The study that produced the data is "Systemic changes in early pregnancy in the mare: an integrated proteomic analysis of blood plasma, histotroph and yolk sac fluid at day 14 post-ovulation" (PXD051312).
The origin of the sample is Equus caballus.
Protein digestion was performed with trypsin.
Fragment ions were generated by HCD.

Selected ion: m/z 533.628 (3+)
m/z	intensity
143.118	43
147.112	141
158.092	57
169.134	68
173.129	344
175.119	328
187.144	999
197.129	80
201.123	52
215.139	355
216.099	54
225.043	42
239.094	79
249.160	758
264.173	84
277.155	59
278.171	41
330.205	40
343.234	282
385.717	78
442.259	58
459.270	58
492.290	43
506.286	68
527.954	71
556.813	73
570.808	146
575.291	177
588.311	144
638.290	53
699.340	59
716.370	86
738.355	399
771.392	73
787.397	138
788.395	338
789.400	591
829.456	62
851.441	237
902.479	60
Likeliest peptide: RRLESQLQEVQGR
Probability: 0.99
Mods: none
Chemical formula: C65H115N25O22
Calculated monoisotopic mass: 1597.8649 Da
Matched intensity: 18%
Bond coverage: 6 of 12
Source protein: Myosin heavy chain 14 (MYH14, A0A9L0STC4)
Measured neutral mass: 1597.862 Da
Residues the ladder does not order: R1-E4, S5-Q6, V10-G12
Assignments: 175.119 y1 | 459.270 y4 | 588.311 y5 | 716.370 y6 | 829.456 y7 | 278.171 b4 2+ | 385.717 b6 2+ | 442.259 b7 2+ | 506.286 b8 2+ | 570.808 b9 2+ | 158.092 y1-NH3 | 699.340 y6-NH3 | 527.954 parent-NH3 3+